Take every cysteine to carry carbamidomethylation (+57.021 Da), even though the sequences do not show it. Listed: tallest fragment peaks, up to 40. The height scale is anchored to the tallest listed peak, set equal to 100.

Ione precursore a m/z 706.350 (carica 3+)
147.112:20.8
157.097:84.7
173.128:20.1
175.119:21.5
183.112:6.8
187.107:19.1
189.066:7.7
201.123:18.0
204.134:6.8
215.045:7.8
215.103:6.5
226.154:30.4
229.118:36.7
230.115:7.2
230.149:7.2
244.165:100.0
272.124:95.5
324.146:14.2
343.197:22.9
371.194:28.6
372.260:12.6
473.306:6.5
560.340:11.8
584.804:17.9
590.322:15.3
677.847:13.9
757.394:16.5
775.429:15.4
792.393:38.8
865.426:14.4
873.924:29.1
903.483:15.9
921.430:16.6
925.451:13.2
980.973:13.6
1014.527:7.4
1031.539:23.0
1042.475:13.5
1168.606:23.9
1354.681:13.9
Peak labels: y1 = 147.112, y2 = 244.165, y3 = 372.260, y4 = 473.306, y5 = 560.340, y7 = 775.429, y8 = 903.483, y9 = 1031.539, y10 = 1168.606, y10 2+ = 584.804, y11 = 1354.681, y11 2+ = 677.847, y13 2+ = 792.393, y14 2+ = 873.924, y16 2+ = 980.973, b1 = 157.097, b2 = 272.124, b3 = 371.194, y2-H2O = 226.154, y9-NH3 = 1014.527, y14-NH3 2+ = 865.426, a3 = 343.197, internal DV-CO = 187.107, internal DV = 215.103, internal TQ = 230.115, internal TK = 230.149, internal WH = 324.146
Best candidate: (+43.01)-LDVYTQWHQQSQSTKPK - high
PTMs: carbamylation on the N-terminus; Theoretical neutral mass: 2116.0338 Da; Source protein: Palladin (PALLD, Q8WX93); Measured neutral mass: 2116.028 Da; Order taken from the database: T5-Q6, S11-Q12

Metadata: The sample comes from Homo sapiens. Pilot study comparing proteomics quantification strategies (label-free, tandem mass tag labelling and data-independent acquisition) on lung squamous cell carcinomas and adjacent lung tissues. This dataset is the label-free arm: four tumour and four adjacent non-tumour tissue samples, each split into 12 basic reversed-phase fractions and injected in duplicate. The peptides result from digestion with trypsin. Frag. method: HCD.